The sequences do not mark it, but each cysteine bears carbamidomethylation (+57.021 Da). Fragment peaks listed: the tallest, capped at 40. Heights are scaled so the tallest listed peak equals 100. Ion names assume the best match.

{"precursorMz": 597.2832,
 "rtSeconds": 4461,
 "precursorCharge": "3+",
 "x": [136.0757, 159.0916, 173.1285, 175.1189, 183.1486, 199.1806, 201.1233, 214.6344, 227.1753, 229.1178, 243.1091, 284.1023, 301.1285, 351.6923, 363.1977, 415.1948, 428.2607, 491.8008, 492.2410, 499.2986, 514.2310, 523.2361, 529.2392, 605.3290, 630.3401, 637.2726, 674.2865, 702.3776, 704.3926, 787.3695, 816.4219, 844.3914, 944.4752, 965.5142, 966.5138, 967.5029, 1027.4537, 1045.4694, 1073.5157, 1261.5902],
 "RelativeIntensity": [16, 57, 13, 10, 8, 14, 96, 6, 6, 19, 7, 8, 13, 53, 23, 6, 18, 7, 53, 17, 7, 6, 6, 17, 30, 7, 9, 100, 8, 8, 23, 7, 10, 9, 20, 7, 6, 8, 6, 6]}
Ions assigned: 159.0916 -> imm. W, 175.1189 -> y1+, 201.1233 -> a2+, 229.1178 -> b2+, 243.1091 -> QN internal, 301.1285 -> WN internal, 351.6923 -> y6++, 363.1977 -> y3+, 415.1948 -> b3+, 492.2410 -> y4+, 529.2392 -> b4+, 605.3290 -> y5+, 702.3776 -> y6+, 816.4219 -> y7+, 944.4752 -> y8+, 1073.5157 -> y9+, 1261.5902 -> y11+
Matches:
1. DIWNSTEQNPLETSR - 0.99
PTMs: none
Monoisotopic mass: 1788.8279 Da
Precursor mass error: -0.0 ppm
Share of listed intensity explained: 67%
Bond coverage: 11 of 14
From protein: Zinc finger protein 106 (ZNF106, Q9H2Y7)
Neutral mass: 1788.828 Da

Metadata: The sample was sourced from Homo sapiens. Sample details: strain: U2OS; treatment: hydroxyurea; time: 2 h; extract: His10-SUMO-2 conjugate purification (denaturing). Digestion enzyme: trypsin. For these spectra the fragmentation method was HCD.